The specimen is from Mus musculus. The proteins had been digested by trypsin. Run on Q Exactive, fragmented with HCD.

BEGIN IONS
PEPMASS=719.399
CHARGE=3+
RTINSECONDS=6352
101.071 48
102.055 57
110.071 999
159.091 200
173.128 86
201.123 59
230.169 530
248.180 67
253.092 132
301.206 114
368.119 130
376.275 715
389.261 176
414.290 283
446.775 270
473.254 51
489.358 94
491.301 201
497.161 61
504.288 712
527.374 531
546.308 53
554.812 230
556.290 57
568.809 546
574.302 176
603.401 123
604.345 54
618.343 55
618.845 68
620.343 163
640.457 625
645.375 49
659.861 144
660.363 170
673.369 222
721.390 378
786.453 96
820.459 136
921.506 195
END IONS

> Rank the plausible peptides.
1. [TMT6plex]-ALILHDDEVTVTEDK[TMT6plex], probability 99%

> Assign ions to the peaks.
102.055 imm. E
110.071 imm. H
173.128 int. VT-CO
201.123 int. VT
230.169 tag ion
253.092 int. HD
301.206 b1
368.119 int. HDD
376.275 y1
389.261 b5++
414.290 b2
446.775 b6++
491.301 y2
497.161 int. HDDE
504.288 b7++
527.374 b3
568.809 b8++
618.343 b9++
618.845 b9++ iso1
620.343 y3
640.457 b4
659.861 b10-H2O++
660.363 b10-H2O++ iso1
721.390 y4
820.459 y5
921.506 y6